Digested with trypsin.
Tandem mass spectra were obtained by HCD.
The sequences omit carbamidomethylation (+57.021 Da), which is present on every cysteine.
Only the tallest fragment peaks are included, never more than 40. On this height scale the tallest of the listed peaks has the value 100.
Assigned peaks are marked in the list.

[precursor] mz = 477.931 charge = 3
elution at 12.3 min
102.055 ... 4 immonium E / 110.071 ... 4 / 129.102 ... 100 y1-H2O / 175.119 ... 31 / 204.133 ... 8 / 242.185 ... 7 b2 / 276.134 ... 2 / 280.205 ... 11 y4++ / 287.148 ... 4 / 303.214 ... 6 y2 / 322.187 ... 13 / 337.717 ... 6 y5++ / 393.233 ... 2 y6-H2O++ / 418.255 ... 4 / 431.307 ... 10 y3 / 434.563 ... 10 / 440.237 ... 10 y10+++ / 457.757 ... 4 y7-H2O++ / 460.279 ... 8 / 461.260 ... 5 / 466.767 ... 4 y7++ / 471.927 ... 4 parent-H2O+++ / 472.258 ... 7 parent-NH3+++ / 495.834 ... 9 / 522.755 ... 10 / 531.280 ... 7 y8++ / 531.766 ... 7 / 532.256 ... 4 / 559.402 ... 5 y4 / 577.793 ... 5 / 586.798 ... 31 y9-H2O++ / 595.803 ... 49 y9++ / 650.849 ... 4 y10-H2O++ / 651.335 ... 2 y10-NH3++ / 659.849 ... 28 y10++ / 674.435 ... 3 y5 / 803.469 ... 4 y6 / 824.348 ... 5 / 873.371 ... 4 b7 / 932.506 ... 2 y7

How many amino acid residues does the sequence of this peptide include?
Length: 11 residues.

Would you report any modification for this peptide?
The answer is no.

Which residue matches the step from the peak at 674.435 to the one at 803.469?
A gap of 129.034 fits glutamate (E), residue mass 129.043.

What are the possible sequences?
LKEEEEDKKRK [0.99]